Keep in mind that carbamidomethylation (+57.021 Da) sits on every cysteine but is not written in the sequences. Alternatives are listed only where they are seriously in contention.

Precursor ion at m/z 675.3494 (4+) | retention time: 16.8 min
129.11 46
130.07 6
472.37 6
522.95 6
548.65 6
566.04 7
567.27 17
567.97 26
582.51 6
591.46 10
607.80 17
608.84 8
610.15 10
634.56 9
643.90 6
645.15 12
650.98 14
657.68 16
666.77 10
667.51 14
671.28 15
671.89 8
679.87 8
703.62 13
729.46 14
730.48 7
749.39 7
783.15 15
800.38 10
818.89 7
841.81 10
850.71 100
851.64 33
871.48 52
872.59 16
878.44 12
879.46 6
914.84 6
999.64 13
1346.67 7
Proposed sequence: RLSDAADAAKPGAKPDAGKESAGASASAK
Conf.: 0.99
Elemental formula: C111H188N36O42 | Theoretical neutral mass: 2697.3682 Da | Precursor mass error: +0.1 ppm | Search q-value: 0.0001 | Species: Methylorubrum extorquens | Order not shown by the fragments: R1-D4, A5-D7, P11-K14, P15-D16, G18-K19, G23-K29
Assigned peaks: 129.11 = a1 or y1-H2O | 472.37 = b4 | 567.97 = y13++ | 591.46 = y7 | 607.80 = b19+++ | 610.15 = y20+++ | 650.98 = b20+++ | 657.68 = y22+++ | 671.28 = precursor-H2O++++ | 679.87 = b21+++ | 703.62 = b22+++ | 729.46 = b7 | 730.48 = b7 isotope | 749.39 = y9 | 783.15 = b16++ | 800.38 = b8 | 818.89 = b17++ | 850.71 = y19++ | 871.48 = b9 | 872.59 = b9 isotope | 878.44 = y10 | 879.46 = y10 isotope | 914.84 = y20++ | 999.64 = b10 | 1346.67 = y15

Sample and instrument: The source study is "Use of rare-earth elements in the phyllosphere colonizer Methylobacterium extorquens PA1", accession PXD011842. Sample: Methylorubrum extorquens PA1. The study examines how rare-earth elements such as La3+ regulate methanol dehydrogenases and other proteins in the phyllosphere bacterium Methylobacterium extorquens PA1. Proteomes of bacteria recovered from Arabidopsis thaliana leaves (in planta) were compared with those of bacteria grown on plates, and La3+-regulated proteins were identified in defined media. Experimental condition: strain: PA1; material: bacterial cells. The proteins had been digested by trypsin. Fragmentation by HCD; spectra measured on Orbitrap Fusion. The fragment scans are low resolution (about ±0.5 m/z).